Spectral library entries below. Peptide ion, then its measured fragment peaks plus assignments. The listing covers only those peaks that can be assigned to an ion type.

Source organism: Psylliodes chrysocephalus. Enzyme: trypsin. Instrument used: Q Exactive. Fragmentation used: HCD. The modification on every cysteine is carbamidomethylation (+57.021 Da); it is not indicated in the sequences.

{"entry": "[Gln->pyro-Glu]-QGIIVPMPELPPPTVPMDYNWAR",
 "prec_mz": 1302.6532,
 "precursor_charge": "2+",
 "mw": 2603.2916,
 "peakList": [
  {"MZ": 199.107, "intensity": 2, "assignment": "PT internal"},
  {"MZ": 201.106, "intensity": 3, "assignment": "PM-CO internal"},
  {"MZ": 211.144, "intensity": 2, "assignment": "LP internal"},
  {"MZ": 227.103, "intensity": 11, "assignment": "PE internal"},
  {"MZ": 229.101, "intensity": 5, "assignment": "PM internal"},
  {"MZ": 246.155, "intensity": 2, "assignment": "y2"},
  {"MZ": 254.149, "intensity": 2, "assignment": "a3"},
  {"MZ": 282.144, "intensity": 2, "assignment": "b3"},
  {"MZ": 340.186, "intensity": 30, "assignment": "PEL internal"},
  {"MZ": 367.234, "intensity": 32, "assignment": "a4"},
  {"MZ": 395.229, "intensity": 56, "assignment": "b4"},
  {"MZ": 437.240, "intensity": 3, "assignment": "PELP internal"},
  {"MZ": 455.196, "intensity": 21, "assignment": "PMPE internal"},
  {"MZ": 466.303, "intensity": 11, "assignment": "a5"},
  {"MZ": 492.281, "intensity": 15, "assignment": "PPPTV internal"},
  {"MZ": 494.297, "intensity": 31, "assignment": "b5"},
  {"MZ": 568.279, "intensity": 35, "assignment": "PMPEL internal"},
  {"MZ": 591.351, "intensity": 7, "assignment": "b6"},
  {"MZ": 675.318, "intensity": 3, "assignment": "y11^2"},
  {"MZ": 709.342, "intensity": 14, "assignment": "y5"},
  {"MZ": 723.846, "intensity": 17, "assignment": "y12^2"},
  {"MZ": 772.372, "intensity": 66, "assignment": "y13^2"},
  {"MZ": 828.911, "intensity": 3, "assignment": "y14^2"},
  {"MZ": 941.961, "intensity": 6, "assignment": "y16^2"},
  {"MZ": 1052.462, "intensity": 39, "assignment": "y8"},
  {"MZ": 1056.005, "intensity": 3, "assignment": "y18^2"},
  {"MZ": 1105.552, "intensity": 3, "assignment": "y19^2"},
  {"MZ": 1151.526, "intensity": 3, "assignment": "y9"},
  {"MZ": 1349.633, "intensity": 8, "assignment": "y11"},
  {"MZ": 1446.683, "intensity": 17, "assignment": "y12"},
  {"MZ": 1526.709, "intensity": 3, "assignment": "y13-NH3"},
  {"MZ": 1543.737, "intensity": 100, "assignment": "y13"},
  {"MZ": 1656.827, "intensity": 6, "assignment": "y14"},
  {"MZ": 1882.922, "intensity": 17, "assignment": "y16"},
  {"MZ": 2111.011, "intensity": 25, "assignment": "y18"}
]}
How sure: 99%

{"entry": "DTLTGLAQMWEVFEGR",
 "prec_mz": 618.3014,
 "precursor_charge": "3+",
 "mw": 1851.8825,
 "peakList": [
  {"MZ": 159.092, "intensity": 87, "assignment": "Imm-W"},
  {"MZ": 175.118, "intensity": 12, "assignment": "y1"},
  {"MZ": 189.086, "intensity": 27, "assignment": "a2"},
  {"MZ": 199.071, "intensity": 9, "assignment": "b2-H2O"},
  {"MZ": 200.103, "intensity": 33, "assignment": "AQ internal"},
  {"MZ": 215.139, "intensity": 7, "assignment": "TL internal"},
  {"MZ": 217.082, "intensity": 30, "assignment": "b2"},
  {"MZ": 232.141, "intensity": 41, "assignment": "y2"},
  {"MZ": 254.630, "intensity": 7, "assignment": "y4^2"},
  {"MZ": 272.158, "intensity": 11, "assignment": "LTG internal"},
  {"MZ": 277.117, "intensity": 7, "assignment": "FE internal"},
  {"MZ": 312.154, "intensity": 30, "assignment": "b3-H2O"},
  {"MZ": 361.182, "intensity": 31, "assignment": "y3"},
  {"MZ": 431.209, "intensity": 8, "assignment": "b4"},
  {"MZ": 508.252, "intensity": 97, "assignment": "y4"},
  {"MZ": 583.307, "intensity": 12, "assignment": "b6-H2O"},
  {"MZ": 601.317, "intensity": 13, "assignment": "b6"},
  {"MZ": 607.319, "intensity": 68, "assignment": "y5"},
  {"MZ": 654.339, "intensity": 7, "assignment": "b7-H2O"},
  {"MZ": 672.359, "intensity": 10, "assignment": "b7"},
  {"MZ": 736.364, "intensity": 100, "assignment": "y6"},
  {"MZ": 782.410, "intensity": 8, "assignment": "b8-H2O"},
  {"MZ": 913.447, "intensity": 7, "assignment": "b9-H2O"},
  {"MZ": 922.444, "intensity": 79, "assignment": "y7"},
  {"MZ": 931.445, "intensity": 9, "assignment": "b9"},
  {"MZ": 1053.484, "intensity": 42, "assignment": "y8"},
  {"MZ": 1181.542, "intensity": 8, "assignment": "y9"}
]}
How sure: 99%

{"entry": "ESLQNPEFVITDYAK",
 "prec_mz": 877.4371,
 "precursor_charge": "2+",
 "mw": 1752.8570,
 "peakList": [
  {"MZ": 129.102, "intensity": 6, "assignment": "y1-H2O"},
  {"MZ": 136.076, "intensity": 6, "assignment": "Imm-Y"},
  {"MZ": 147.113, "intensity": 7, "assignment": "y1"},
  {"MZ": 199.072, "intensity": 22, "assignment": "b2-H2O"},
  {"MZ": 201.123, "intensity": 7, "assignment": "y2-NH3"},
  {"MZ": 217.082, "intensity": 13, "assignment": "b2"},
  {"MZ": 218.150, "intensity": 10, "assignment": "y2"},
  {"MZ": 227.103, "intensity": 7, "assignment": "PE internal"},
  {"MZ": 242.150, "intensity": 25, "assignment": "LQ internal"},
  {"MZ": 243.109, "intensity": 21, "assignment": "QN internal"},
  {"MZ": 312.155, "intensity": 26, "assignment": "b3-H2O"},
  {"MZ": 329.182, "intensity": 16, "assignment": "SLQ internal"},
  {"MZ": 330.164, "intensity": 8, "assignment": "b3"},
  {"MZ": 356.192, "intensity": 9, "assignment": "LQN internal"},
  {"MZ": 374.170, "intensity": 9, "assignment": "PEF internal"},
  {"MZ": 381.214, "intensity": 11, "assignment": "y3"},
  {"MZ": 440.212, "intensity": 11, "assignment": "b4-H2O"},
  {"MZ": 458.224, "intensity": 12, "assignment": "b4"},
  {"MZ": 473.240, "intensity": 11, "assignment": "PEFV internal"},
  {"MZ": 496.240, "intensity": 10, "assignment": "y4"},
  {"MZ": 554.257, "intensity": 8, "assignment": "b5-H2O"},
  {"MZ": 555.245, "intensity": 9, "assignment": "b5-NH3"},
  {"MZ": 572.266, "intensity": 10, "assignment": "b5"},
  {"MZ": 591.804, "intensity": 9, "assignment": "y10^2"},
  {"MZ": 597.288, "intensity": 29, "assignment": "y5"},
  {"MZ": 710.372, "intensity": 27, "assignment": "y6"},
  {"MZ": 809.442, "intensity": 18, "assignment": "y7"},
  {"MZ": 956.508, "intensity": 15, "assignment": "y8"},
  {"MZ": 1085.548, "intensity": 9, "assignment": "y9"},
  {"MZ": 1182.603, "intensity": 100, "assignment": "y10"},
  {"MZ": 1296.647, "intensity": 30, "assignment": "y11"},
  {"MZ": 1407.677, "intensity": 5, "assignment": "y12-NH3"}
]}
How sure: 99%